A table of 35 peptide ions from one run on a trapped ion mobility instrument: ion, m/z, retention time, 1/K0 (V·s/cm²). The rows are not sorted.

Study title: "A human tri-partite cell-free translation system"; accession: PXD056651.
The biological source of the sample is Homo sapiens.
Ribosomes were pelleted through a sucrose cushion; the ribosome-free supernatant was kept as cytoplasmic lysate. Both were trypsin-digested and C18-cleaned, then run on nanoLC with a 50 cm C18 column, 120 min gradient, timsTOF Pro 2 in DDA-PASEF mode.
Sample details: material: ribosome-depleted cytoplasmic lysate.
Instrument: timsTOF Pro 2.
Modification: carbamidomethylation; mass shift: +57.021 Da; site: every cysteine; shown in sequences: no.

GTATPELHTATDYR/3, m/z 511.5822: 32.4 min, 1/K0 0.766
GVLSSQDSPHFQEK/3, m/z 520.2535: 35.4 min, 1/K0 0.808
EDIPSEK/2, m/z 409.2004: 15.5 min, 1/K0 0.775
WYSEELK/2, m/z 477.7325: 39.7 min, 1/K0 0.850
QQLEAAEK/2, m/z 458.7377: 12.2 min, 1/K0 0.806
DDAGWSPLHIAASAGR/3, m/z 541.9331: 71.6 min, 1/K0 0.831
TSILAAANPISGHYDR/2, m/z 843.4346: 61.6 min, 1/K0 1.118
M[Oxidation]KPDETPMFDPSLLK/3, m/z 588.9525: 73.0 min, 1/K0 0.776
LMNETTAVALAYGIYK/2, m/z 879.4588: 89.3 min, 1/K0 1.197
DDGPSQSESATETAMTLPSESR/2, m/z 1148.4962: 57.0 min, 1/K0 1.200
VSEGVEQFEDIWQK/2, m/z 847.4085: 82.0 min, 1/K0 1.072
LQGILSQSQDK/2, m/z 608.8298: 37.8 min, 1/K0 0.909
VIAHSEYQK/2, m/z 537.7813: 10.1 min, 1/K0 0.870
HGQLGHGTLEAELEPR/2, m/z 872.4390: 40.2 min, 1/K0 1.095
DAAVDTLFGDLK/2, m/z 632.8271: 89.1 min, 1/K0 0.935
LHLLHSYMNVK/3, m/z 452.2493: 43.1 min, 1/K0 0.828
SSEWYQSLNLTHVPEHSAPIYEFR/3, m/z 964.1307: 84.7 min, 1/K0 1.051
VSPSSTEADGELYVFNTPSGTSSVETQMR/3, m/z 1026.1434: 79.8 min, 1/K0 1.050
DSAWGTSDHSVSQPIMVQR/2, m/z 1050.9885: 57.3 min, 1/K0 1.154
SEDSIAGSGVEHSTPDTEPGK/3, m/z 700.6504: 30.5 min, 1/K0 0.850
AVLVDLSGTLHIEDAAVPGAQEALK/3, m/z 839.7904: 96.2 min, 1/K0 1.090
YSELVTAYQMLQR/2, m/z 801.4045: 82.4 min, 1/K0 1.031
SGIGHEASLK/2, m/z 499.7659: 15.5 min, 1/K0 0.821
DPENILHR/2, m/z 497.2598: 31.2 min, 1/K0 0.795
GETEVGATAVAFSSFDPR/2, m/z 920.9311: 79.5 min, 1/K0 1.119
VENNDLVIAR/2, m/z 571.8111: 41.5 min, 1/K0 0.857
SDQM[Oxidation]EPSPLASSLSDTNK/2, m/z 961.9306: 51.4 min, 1/K0 1.099
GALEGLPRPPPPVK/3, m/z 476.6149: 56.0 min, 1/K0 0.726
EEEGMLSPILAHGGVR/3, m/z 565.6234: 68.6 min, 1/K0 0.889
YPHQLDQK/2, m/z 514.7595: 14.4 min, 1/K0 0.828
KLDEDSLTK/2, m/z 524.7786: 19.2 min, 1/K0 0.847
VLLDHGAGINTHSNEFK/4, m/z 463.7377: 42.3 min, 1/K0 0.798
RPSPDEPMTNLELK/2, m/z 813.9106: 50.5 min, 1/K0 1.033
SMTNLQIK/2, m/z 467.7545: 39.1 min, 1/K0 0.805
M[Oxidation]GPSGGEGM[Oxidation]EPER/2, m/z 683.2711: 11.7 min, 1/K0 0.900